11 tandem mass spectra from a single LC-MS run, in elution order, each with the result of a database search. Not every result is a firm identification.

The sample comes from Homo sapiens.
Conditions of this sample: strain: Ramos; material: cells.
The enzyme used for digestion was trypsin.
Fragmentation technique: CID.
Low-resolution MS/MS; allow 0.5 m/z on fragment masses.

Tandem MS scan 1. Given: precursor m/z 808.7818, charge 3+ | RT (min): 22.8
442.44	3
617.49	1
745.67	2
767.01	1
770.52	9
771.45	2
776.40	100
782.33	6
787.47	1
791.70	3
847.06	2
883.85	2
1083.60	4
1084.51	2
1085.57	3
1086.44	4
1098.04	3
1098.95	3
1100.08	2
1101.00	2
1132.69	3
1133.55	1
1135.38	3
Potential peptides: no confident match

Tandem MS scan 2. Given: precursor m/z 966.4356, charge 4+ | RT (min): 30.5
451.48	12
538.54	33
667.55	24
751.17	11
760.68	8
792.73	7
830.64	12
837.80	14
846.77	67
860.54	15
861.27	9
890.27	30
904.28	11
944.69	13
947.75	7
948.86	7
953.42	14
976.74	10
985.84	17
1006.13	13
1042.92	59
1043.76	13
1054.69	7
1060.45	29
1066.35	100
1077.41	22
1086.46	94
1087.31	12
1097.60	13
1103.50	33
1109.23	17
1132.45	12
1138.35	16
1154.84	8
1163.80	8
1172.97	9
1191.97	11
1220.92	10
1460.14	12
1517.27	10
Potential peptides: {"(+304.21)-GYNHGQGSYSYSN(+0.98)SYNSPGGGGGSDYNYESK(+304.21)": 0.40, "(+304.21)-GYN(+0.98)HGQGSYSYSNSYNSPGGGGGSDYNYESK(+304.21)": 0.20, "(+304.21)-GYNHGQ(+0.98)GSYSYSNSYNSPGGGGGSDYNYESK(+304.21)": 0.10, "(+304.21)-GYNHGQGSYSYSNSYN(+0.98)SPGGGGGSDYNYESK(+304.21)": 0.10}
Same sequence; the site is what is uncertain.
Labelled peaks, assuming the first: 451.48 = y1; 538.54 = y2; 667.55 = y3; 830.64 = y4; 846.77 = y14++; 861.27 = b13++; 890.27 = y15++; 944.69 = y5; 1042.92 = b16++; 1086.46 = b17++; 1154.84 = b19-H2O++; 1163.80 = b19++; 1172.97 = y20++; 1191.97 = b20++; 1220.92 = b21++; 1460.14 = b26++; 1517.27 = b27++

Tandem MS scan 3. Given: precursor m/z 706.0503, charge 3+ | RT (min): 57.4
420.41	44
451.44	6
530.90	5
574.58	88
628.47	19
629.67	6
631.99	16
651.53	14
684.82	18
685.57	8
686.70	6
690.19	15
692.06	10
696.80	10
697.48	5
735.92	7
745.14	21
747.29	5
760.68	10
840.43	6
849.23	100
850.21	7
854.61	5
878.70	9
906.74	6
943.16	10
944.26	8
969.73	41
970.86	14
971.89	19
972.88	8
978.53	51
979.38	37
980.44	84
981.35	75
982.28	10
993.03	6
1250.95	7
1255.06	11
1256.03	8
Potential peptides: {"(+304.21)-N(+0.98)GFTEDSK(+304.21)PGIWR": 0.95}
Species: Homo sapiens; Stretches of unproven order: G2-F3, P9-I11
Labelled peaks: 420.41 = b1; 530.90 = y6++; 574.58 = y7++; 628.47 = y5; 629.67 = y5 isotope; 631.99 = y8++; 696.80 = y9++; 697.48 = a4; 735.92 = b8-H2O++; 745.14 = b8++; 747.29 = y10++; 849.23 = y12++; 854.61 = b5; 878.70 = b11++; 969.73 = b6; 970.86 = b6 isotope; 971.89 = b12++

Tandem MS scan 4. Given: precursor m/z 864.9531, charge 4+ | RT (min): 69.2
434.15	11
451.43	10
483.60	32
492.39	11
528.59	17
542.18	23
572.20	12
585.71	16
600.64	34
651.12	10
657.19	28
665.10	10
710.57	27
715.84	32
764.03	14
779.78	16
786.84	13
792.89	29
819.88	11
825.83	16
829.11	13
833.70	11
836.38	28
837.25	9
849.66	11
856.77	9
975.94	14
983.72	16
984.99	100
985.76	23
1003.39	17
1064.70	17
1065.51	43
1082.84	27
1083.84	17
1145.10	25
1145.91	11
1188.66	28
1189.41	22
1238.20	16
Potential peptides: {"(+304.21)-EFTTTVVSC(+57.02)C(+57.02)PAELQTEGSN(+0.98)GK(+304.21)K(+304.21)": 0.85}
Species: Homo sapiens; Stretches of unproven order: E1-V6, V7-C10, P11-Q15, E17-S19, N20-K22
Labelled peaks: 451.43 = y1; 528.59 = y4++; 600.64 = y6++ or y11+++; 665.10 = y7++; 715.84 = y8++; 983.72 = b6; 984.99 = y13++; 1064.70 = y14++ or b7-H2O; 1065.51 = b16++

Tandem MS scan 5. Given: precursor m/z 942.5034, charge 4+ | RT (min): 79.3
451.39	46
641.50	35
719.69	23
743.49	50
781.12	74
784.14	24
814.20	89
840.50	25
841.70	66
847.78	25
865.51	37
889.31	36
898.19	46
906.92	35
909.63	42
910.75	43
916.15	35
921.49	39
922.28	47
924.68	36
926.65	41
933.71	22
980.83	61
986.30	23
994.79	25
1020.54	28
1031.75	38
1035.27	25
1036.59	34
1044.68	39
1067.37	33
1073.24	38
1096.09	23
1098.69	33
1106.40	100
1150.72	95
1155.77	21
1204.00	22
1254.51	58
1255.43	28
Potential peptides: unidentified

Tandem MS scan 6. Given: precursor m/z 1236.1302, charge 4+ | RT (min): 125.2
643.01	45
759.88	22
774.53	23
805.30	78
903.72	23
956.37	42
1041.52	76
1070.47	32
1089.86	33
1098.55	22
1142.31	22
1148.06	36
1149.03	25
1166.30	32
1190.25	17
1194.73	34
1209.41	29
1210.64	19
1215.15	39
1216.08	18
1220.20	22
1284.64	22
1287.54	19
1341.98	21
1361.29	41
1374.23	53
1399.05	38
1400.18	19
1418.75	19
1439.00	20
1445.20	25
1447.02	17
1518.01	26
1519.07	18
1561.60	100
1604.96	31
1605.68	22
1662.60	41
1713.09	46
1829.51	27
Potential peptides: {"(+304.21)-SPGVEWEM(+15.99)PLATDSPTSDPTEVVN(+0.98)GISSQPQVPFHPNLQK(+304.21)": 0.40, "(+304.21)-SPGVEWEM(+15.99)PLATDSPTSDPTEVVNGISSQPQ(+0.98)VPFHPNLQK(+304.21)": 0.25, "(+304.21)-SPGVEWEM(+15.99)PLATDSPTSDPTEVVNGISSQ(+0.98)PQVPFHPNLQK(+304.21)": 0.15}
Same sequence; the site is what is uncertain.
Labelled peaks, assuming the first: 643.01 = y8++; 774.53 = b5; 805.30 = y11++; 903.72 = y5; 956.37 = y14++; 1041.52 = y26+++ or y16++; 1070.47 = y27+++; 1089.86 = b7; 1166.30 = y30+++; 1361.29 = y22++; 1418.75 = y23++ or a10; 1447.02 = b10; 1518.01 = b11; 1519.07 = b11 isotope; 1561.60 = y26++; 1604.96 = y27++; 1662.60 = y28++; 1713.09 = y29++; 1829.51 = b32++

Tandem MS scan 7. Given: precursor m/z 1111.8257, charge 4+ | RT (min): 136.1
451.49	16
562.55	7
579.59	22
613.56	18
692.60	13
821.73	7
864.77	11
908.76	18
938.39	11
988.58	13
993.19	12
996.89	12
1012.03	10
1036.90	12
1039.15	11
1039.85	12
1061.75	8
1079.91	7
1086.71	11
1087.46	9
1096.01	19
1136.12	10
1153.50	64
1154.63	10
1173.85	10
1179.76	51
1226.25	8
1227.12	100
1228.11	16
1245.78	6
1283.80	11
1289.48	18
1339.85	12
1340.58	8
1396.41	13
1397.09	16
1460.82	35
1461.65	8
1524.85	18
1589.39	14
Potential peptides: {"(+304.21)-NVSTSK(+304.21)PEFEFTTLDFPELQGAENN(+0.98)MSEIQK(+304.21)": 0.40, "(+304.21)-NVSTSK(+304.21)PEFEFTTLDFPELQ(+0.98)GAENNMSEIQK(+304.21)": 0.35, "(+304.21)-N(+0.98)VSTSK(+304.21)PEFEFTTLDFPELQGAENNMSEIQK(+304.21)": 0.10, "(+304.21)-NVSTSK(+304.21)PEFEFTTLDFPELQGAEN(+0.98)NMSEIQK(+304.21)": 0.05}
Same sequence; the site is what is uncertain.
Species: Homo sapiens
Labelled peaks, assuming the first: 451.49 = y1; 562.55 = y2-NH3; 579.59 = y2; 613.56 = b6++; 692.60 = y3; 821.73 = y4; 864.77 = b10++; 908.76 = y5; 938.39 = b11++; 1039.15 = b13++; 1039.85 = y6; 1061.75 = y16-H2O++; 1096.01 = b14++; 1153.50 = b15++; 1226.25 = y19-H2O++; 1227.12 = b16++; 1339.85 = b18++; 1396.41 = b19++

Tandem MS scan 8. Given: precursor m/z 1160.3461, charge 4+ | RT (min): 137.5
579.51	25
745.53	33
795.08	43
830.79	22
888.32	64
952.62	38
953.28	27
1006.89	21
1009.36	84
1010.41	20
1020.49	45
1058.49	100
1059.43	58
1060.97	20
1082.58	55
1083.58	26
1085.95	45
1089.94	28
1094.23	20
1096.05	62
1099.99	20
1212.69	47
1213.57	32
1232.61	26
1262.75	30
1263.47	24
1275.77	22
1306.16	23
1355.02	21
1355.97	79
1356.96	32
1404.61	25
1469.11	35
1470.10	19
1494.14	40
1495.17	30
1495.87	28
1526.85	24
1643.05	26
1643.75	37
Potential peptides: {"(+304.21)-TNESQISNNINMQSYSVEMPTVSSSGGIIGTGIDELQK(+304.21) as its M+1 isotope": 0.35, "(+304.21)-C(+57.02)GRQLSGGWVQHC(+57.02)YEVSLRGC(+57.02)LLLDLLVC(+57.02)FSRPPGSR as its M+1 isotope": 0.05}
More than one sequence is compatible with the scan.
Labelled peaks, assuming the first: 579.51 = y2; 1082.58 = y19++; 1494.14 = y26++

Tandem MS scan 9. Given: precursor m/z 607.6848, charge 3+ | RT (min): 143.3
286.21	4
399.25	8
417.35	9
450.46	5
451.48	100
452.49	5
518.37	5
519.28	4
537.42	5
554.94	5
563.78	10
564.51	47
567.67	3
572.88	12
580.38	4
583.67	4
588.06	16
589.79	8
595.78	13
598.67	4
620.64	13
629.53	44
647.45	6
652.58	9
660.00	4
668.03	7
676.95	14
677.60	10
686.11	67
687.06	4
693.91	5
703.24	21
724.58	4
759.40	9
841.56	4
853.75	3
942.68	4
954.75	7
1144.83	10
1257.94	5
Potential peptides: {"DSTLTEPVVMALLK(+304.21)": 0.99}
Species: Homo sapiens; Stretches of unproven order: S2-T3, P7-V9
Labelled peaks: 286.21 = b3-H2O; 399.25 = b4-H2O; 417.35 = b4; 451.48 = y1; 452.49 = y1 isotope; 518.37 = b5; 537.42 = b10++; 564.51 = y2; 572.88 = b11++; 588.06 = y8++; 620.64 = b12-H2O++; 629.53 = b12++; 647.45 = b6; 652.58 = y9++; 676.95 = b13-H2O++; 677.60 = y3; 686.11 = b13++; 703.24 = y10++; 759.40 = y11++; 853.75 = y13++; 942.68 = b9; 1144.83 = b11

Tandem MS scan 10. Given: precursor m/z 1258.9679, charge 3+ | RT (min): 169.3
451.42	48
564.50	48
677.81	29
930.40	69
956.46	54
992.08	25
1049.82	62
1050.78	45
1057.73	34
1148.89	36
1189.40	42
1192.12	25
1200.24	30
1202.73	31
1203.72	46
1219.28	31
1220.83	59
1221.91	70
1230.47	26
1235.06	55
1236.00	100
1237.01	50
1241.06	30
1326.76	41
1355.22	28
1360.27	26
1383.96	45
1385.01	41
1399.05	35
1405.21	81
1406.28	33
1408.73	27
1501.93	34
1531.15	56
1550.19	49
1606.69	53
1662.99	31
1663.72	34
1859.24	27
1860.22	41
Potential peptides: {"(+304.21)-YM(+15.99)NNITYYFDNVSSTELYSVDQELLK(+304.21) as its M+1 isotope": 0.50, "(+304.21)-YM(+15.99)NNITYYFDN(+0.98)VSSTELYSVDQELLK(+304.21)": 0.40}
Deamidation and a 13C precursor both add about 1 Da.
Species: Homo sapiens
Labelled peaks, assuming the first: 451.42 = y1; 564.50 = y2; 677.81 = y3; 956.46 = b5; 1049.82 = y6; 1050.78 = y6 isotope; 1057.73 = b6; 1148.89 = y7; 1202.73 = b7-H2O; 1220.83 = b7; 1236.00 = y8; 1237.01 = y8 isotope; 1383.96 = b8; 1385.01 = b8 isotope; 1399.05 = y9; 1531.15 = b9; 1859.24 = b12

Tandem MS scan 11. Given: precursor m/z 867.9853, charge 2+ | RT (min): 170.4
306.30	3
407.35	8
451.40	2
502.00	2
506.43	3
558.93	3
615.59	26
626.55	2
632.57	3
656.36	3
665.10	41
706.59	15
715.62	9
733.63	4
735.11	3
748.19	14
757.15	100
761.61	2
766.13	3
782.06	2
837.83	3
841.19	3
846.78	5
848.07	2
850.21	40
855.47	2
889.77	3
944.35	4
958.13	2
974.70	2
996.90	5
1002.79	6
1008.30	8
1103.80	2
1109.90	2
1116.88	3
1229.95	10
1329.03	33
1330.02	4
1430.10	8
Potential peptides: {"(+304.21)-DVIEQLNLVTTW": 0.99}
Species: Homo sapiens; Stretches of unproven order: D1-I3, T11-W12
Labelled peaks: 306.30 = y2; 407.35 = y3; 506.43 = y4; 615.59 = b3-NH3; 632.57 = b3; 715.62 = y6-H2O; 761.61 = b4; 846.78 = y7; 889.77 = b5; 1002.79 = b6; 1103.80 = y9; 1116.88 = b7; 1229.95 = b8; 1329.03 = b9; 1330.02 = b9 isotope; 1430.10 = b10